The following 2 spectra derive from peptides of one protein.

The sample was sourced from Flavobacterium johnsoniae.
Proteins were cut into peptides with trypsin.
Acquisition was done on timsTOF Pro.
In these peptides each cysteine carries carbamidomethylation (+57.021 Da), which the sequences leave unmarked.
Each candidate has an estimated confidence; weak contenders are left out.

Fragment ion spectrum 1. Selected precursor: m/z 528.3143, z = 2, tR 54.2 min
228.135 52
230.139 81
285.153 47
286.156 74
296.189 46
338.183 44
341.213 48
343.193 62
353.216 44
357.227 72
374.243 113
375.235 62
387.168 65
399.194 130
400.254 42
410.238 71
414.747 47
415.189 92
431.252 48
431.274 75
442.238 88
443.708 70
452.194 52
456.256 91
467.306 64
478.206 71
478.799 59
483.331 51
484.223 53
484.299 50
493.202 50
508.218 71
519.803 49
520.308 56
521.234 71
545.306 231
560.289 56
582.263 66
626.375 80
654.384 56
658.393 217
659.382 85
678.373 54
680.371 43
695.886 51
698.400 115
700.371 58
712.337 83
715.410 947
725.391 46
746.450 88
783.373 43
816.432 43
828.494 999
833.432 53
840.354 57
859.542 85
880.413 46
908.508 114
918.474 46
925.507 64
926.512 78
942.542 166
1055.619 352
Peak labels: 228.135 -> b(2), 341.213 -> b(3), 374.243 -> y(4), 414.747 -> y(9)^2, 519.803 -> precursor-17^2, 520.308 -> precursor-17^2 iso1, 545.306 -> y(6), 658.393 -> y(7), 715.410 -> y(8), 828.494 -> y(9), 925.507 -> y(10)-17, 942.542 -> y(10), 1055.619 -> precursor
Proposed peptide: INLGLNGGIGK
Match confidence: near certain, 99%
Other contenders: none close

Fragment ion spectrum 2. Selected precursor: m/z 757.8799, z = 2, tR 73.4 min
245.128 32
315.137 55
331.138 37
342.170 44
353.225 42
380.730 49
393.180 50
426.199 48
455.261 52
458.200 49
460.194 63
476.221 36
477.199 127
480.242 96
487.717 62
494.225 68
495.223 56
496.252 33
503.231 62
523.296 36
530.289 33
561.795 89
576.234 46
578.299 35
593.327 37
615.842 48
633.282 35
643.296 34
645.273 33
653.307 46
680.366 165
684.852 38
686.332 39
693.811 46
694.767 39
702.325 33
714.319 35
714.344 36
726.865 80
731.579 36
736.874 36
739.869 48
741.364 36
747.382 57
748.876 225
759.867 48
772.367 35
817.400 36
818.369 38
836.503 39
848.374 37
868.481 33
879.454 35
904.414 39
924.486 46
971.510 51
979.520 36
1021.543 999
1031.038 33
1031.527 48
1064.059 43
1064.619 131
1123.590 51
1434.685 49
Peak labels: 393.180 -> b(3), 476.221 -> b(4)-18, 477.199 -> b(4)-17, 480.242 -> y(4), 494.225 -> b(4), 561.795 -> y(10)^2, 593.327 -> y(5), 680.366 -> y(6), 684.852 -> y(12)-18^2, 748.876 -> precursor-18^2, 817.400 -> b(7)-18, 818.369 -> b(7)-17, 904.414 -> b(8)-18, 924.486 -> y(8), 1021.543 -> y(9)
Proposed peptide: QTYTPMISLEFGK
Match confidence: near certain, 99%
Other contenders: none close

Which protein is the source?
Phosphate-selective porin O and P (SAMN05444388_10386, A0A1M5KI88).

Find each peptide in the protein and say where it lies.
INLGLNGGIGK (223-233), QTYTPMISLEFGK (332-344).

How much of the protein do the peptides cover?
The peptides cover 24 of the 382 residues, i.e. 6%.